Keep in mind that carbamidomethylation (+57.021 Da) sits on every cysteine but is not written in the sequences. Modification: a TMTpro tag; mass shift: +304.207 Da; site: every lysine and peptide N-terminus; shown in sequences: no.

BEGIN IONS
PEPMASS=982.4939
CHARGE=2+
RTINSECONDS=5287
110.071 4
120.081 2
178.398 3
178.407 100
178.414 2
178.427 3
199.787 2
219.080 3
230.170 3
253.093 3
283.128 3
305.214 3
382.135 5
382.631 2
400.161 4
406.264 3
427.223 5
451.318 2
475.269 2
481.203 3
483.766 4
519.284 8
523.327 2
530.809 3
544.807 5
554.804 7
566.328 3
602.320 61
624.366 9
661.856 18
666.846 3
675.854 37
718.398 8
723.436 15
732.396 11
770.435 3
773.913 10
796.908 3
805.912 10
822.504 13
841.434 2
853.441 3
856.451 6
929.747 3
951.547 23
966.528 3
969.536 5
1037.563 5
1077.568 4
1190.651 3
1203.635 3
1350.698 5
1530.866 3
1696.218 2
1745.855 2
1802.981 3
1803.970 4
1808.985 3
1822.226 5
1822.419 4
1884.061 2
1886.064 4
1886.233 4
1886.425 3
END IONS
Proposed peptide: TAFVVEHDFIM[Oxidation]ATY
P(correct): 99%
PTMs: oxidation on M11
Chemical formula: C85[13C]7H135N17[15N]2O26S
Mass error: +0.5 ppm
Cleavages seen: 11 of 13
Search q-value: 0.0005
Protein match: ATP-binding cassette sub-family E member 1 (ABCE1, P61221)
Protein's organism: Homo sapiens
Explained peaks:
imm H	110.071
imm F	120.081
M[Oxidation]A internal	219.080
HD internal	253.093
y2	283.128
cleaved tag	305.214
EHD internal	382.135
HDF internal	400.161
b1	406.264
VEHD internal	481.203
b7++	544.807
b8++	602.320
b3	624.366
b9-H2O++	666.846
b9++	675.854
b4	723.436
b10++	732.396
b11-H2O++	796.908
b11++	805.912
b5	822.504
b12++	841.434
b6	951.547
b8	1203.635
b9	1350.698

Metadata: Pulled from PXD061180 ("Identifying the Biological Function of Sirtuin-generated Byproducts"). This one is from Homo sapiens. Sample details: strain: HCT116; material: cell lysate; extract: soluble fraction after 48-58 °C heat gradient; multiplexed treatments: water control, O-acetyl-ADP-ribose, ADP-ribose, nicotinamide, NAD, AMP (1 mM each). Enzymatic digestion was performed using trypsin. For these measurements the instrument was Orbitrap Fusion Lumos and fragmentation was done by HCD.